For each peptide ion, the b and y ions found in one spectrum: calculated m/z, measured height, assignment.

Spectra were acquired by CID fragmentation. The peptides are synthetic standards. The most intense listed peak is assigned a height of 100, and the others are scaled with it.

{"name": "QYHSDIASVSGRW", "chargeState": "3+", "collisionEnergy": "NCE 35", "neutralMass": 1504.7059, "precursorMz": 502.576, "msms": {"181.103": [1.0, "y2^2+"], "205.097": [6.7, "y1"], "215.098": [4.1, "b3^2+"], "253.130": [6.9, "y4^2+"], "292.129": [2.4, "b2"], "302.664": [20.2, "y5^2+"], "316.127": [3.1, "b5^2+"], "346.180": [29.4, "y6^2+"], "361.198": [4.0, "y2"], "372.669": [25.9, "b6^2+"], "381.698": [16.3, "y7^2+"], "408.188": [29.8, "b7^2+"], "418.220": [100.0, "y3"], "429.188": [17.3, "b3"], "438.240": [10.4, "y8^2+"], "451.704": [46.6, "b8^2+"], "495.754": [0.7, "y9^2+"], "505.252": [7.8, "y4"], "516.220": [1.5, "b4"], "539.270": [1.1, "y10^2+"], "544.754": [61.9, "b10^2+"], "573.265": [1.8, "b11^2+"], "604.320": [32.7, "y5"], "607.799": [2.5, "y11^2+"], "631.247": [17.0, "b5"], "651.315": [33.1, "b12^2+"], "689.331": [7.5, "y12^2+"], "691.352": [43.1, "y6"], "744.331": [13.8, "b6"], "762.389": [6.3, "y7"], "815.368": [26.2, "b7"], "875.473": [1.2, "y8"], "902.400": [13.4, "b8"], "990.500": [0.2, "y9"], "1001.469": [1.0, "b9"], "1088.501": [0.2, "b10"]}}

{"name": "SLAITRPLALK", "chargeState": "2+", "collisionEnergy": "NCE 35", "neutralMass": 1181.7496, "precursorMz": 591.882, "msms": {"201.123": [27.0, "b2"], "260.197": [14.1, "y2"], "272.160": [33.7, "b3"], "331.234": [8.3, "y3"], "349.240": [0.1, "y6^2+"], "370.227": [1.7, "b7^2+"], "385.245": [3.9, "b4"], "399.763": [3.5, "y7^2+"], "426.769": [1.3, "b8^2+"], "444.318": [1.2, "y4"], "456.305": [27.7, "y8^2+"], "462.287": [6.1, "b9^2+"], "486.292": [2.7, "b5"], "491.824": [100.0, "y9^2+"], "518.829": [3.4, "b10^2+"], "541.371": [33.5, "y5"], "548.366": [12.9, "y10^2+"], "642.393": [34.1, "b6"], "697.472": [18.5, "y6"], "739.446": [1.1, "b7"], "798.520": [88.7, "y7"], "852.530": [17.5, "b8"], "911.604": [36.9, "y8"], "923.567": [60.1, "b9"], "982.641": [64.2, "y9"], "1036.651": [83.2, "b10"], "1095.725": [0.3, "y10"]}}

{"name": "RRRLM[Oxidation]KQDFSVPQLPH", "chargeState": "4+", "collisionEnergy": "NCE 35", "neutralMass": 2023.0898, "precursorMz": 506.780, "msms": {"156.077": [1.8, "y1"], "157.108": [0.3, "b2^2+"], "194.803": [0.1, "b4^3+"], "235.159": [1.5, "b3^2+"], "243.815": [0.1, "b5^3+"], "253.130": [2.4, "y2"], "286.513": [0.1, "b6^3+"], "296.166": [18.2, "y5^2+"], "313.210": [0.1, "b2"], "329.199": [0.1, "b7^3+"], "345.700": [1.3, "y6^2+"], "365.219": [0.1, "b5^2+"], "366.214": [1.2, "y3"], "367.542": [2.5, "b8^3+"], "389.216": [0.1, "y7^2+"], "416.565": [3.6, "b9^3+"], "445.575": [4.7, "b10^3+"], "462.751": [0.6, "y8^2+"], "469.311": [6.6, "b3"], "478.598": [100.0, "b11^3+"], "493.295": [20.9, "b7^2+"], "494.272": [2.7, "y4"], "510.949": [0.1, "b12^3+"], "550.809": [1.4, "b8^2+"], "553.635": [1.4, "b13^3+"], "582.395": [0.8, "b4"], "584.293": [1.3, "y10^2+"], "591.325": [29.6, "y5"], "591.330": [29.6, "b14^3+"], "623.337": [0.9, "y15^3+"], "624.343": [2.3, "b9^2+"], "667.859": [1.3, "b10^2+"], "690.393": [0.9, "y6"], "717.393": [25.6, "b11^2+"], "729.430": [0.5, "b5"], "777.425": [0.8, "y7"], "778.401": [0.5, "y13^2+"], "829.949": [0.2, "b13^2+"], "856.451": [0.2, "y14^2+"], "857.525": [0.2, "b6"], "886.491": [0.2, "b14^2+"], "924.494": [0.2, "y8"], "934.502": [0.1, "y15^2+"], "985.584": [0.1, "b7"], "1100.611": [0.1, "b8"]}}

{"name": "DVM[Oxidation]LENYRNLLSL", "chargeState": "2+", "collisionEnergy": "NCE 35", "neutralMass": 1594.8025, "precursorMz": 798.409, "msms": {"332.218": [2.3, "y3"], "358.227": [0.2, "y6^2+"], "362.138": [1.9, "b3"], "445.302": [0.4, "y4"], "475.222": [1.3, "b4"], "519.240": [0.3, "b8^2+"], "559.345": [1.2, "y5"], "561.301": [0.6, "y9^2+"], "576.261": [5.0, "b9^2+"], "604.265": [2.6, "b5"], "617.843": [0.3, "y10^2+"], "632.803": [51.1, "b10^2+"], "689.345": [100.0, "b11^2+"], "691.361": [4.2, "y11^2+"], "715.446": [8.1, "y6"], "732.861": [34.9, "b12^2+"], "740.895": [1.5, "y12^2+"], "878.509": [2.3, "y7"], "881.371": [3.5, "b7"], "992.552": [3.9, "y8"], "1037.472": [4.5, "b8"], "1121.595": [1.9, "y9"], "1151.515": [2.9, "b9"], "1234.679": [1.5, "y10"], "1264.599": [14.1, "b10"], "1377.683": [12.5, "b11"], "1381.714": [0.2, "y11"], "1464.715": [0.1, "b12"]}}

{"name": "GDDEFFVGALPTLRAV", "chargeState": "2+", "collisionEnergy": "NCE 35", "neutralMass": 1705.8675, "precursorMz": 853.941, "msms": {"288.083": [0.3, "b3"], "345.224": [4.5, "y3"], "417.125": [1.0, "b4"], "449.279": [0.4, "y9^2+"], "458.309": [2.7, "y4"], "498.814": [0.1, "y10^2+"], "559.356": [2.1, "y5"], "564.194": [3.9, "b5"], "572.348": [0.6, "y11^2+"], "656.409": [100.0, "y6"], "710.403": [2.4, "y13^2+"], "711.262": [7.1, "b6"], "759.883": [7.4, "b14^2+"], "769.493": [28.1, "y7"], "795.402": [10.3, "b15^2+"], "810.330": [23.0, "b7"], "825.430": [1.1, "y15^2+"], "840.530": [8.6, "y8"], "867.352": [1.7, "b8"], "897.552": [54.4, "y9"], "938.389": [16.9, "b9"], "996.620": [15.6, "y10"], "1051.473": [56.2, "b10"], "1143.688": [10.1, "y11"], "1148.526": [1.1, "b11"], "1249.573": [1.6, "b12"], "1290.757": [2.5, "y12"], "1362.658": [5.9, "b13"], "1419.799": [0.2, "y13"], "1518.759": [0.3, "b14"], "1589.796": [0.2, "b15"], "1649.853": [0.1, "y15"]}}